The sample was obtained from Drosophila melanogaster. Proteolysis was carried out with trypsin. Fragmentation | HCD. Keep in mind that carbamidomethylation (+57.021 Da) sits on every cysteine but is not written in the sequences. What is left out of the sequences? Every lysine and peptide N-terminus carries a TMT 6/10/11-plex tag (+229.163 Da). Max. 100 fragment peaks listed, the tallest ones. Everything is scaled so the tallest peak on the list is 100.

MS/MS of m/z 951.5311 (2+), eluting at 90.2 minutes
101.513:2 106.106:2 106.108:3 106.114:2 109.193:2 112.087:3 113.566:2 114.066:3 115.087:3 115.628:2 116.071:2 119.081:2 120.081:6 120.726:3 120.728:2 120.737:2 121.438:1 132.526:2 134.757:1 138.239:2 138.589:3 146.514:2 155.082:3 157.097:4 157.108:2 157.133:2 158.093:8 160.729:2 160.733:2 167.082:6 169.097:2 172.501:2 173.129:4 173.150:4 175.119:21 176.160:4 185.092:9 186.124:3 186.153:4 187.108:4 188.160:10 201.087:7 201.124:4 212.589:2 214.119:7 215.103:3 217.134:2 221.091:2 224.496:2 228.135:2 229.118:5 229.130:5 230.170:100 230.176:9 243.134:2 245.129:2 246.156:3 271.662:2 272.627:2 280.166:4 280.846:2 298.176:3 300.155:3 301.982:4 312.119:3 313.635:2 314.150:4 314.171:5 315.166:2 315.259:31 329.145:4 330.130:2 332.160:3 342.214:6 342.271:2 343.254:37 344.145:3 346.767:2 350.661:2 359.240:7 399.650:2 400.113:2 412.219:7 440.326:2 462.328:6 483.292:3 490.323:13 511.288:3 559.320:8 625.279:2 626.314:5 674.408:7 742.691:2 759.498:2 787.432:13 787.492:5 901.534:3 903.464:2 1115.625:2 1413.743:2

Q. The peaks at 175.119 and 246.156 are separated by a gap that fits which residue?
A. The gap is 71.037, which matches alanine (A), residue mass 71.037.

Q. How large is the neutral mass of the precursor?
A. 1901.048 Da; that is (m/z − 1.00728) times 2.

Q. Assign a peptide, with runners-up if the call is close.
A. LFPSINVDVEAELAR - 99%

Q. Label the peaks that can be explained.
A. immonium R-NH3 112.087, immonium F 120.081, y1-H2O 157.108, y1-NH3 158.093, y1 175.119, y2-NH3 229.130, cleaved tag 230.170, y2 246.156, PSI-H2O internal 280.166, PSI internal 298.176, VEA internal 300.155, EAE-H2O internal 312.119, FPS-H2O internal 314.150, VDV internal 314.171, SIN internal 315.166, a1 315.259, NVD internal 329.145, EAE internal 330.130, FPS internal 332.160, y3-NH3 342.214, b1 343.254, DVE internal 344.145, y3 359.240, PSIN internal 412.219, a2 462.328, b2 490.323, PSINV internal 511.288, y5 559.320, PSINVD internal 626.314, b4 674.408, a5 759.498, y7 787.432, b5 787.492, b6 901.534, b8 1115.625

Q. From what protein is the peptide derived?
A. Adenylosuccinate synthetase (Adss, Q9Y0Y2), residues 196 to 210; the same sequence is also encoded elsewhere (other genes: 1).

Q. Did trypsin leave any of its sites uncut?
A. None.

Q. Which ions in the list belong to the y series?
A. y1, y2, y3, y5 and y7.

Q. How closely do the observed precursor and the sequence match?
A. Computed m/z 951.5303, giving +0.8 ppm error.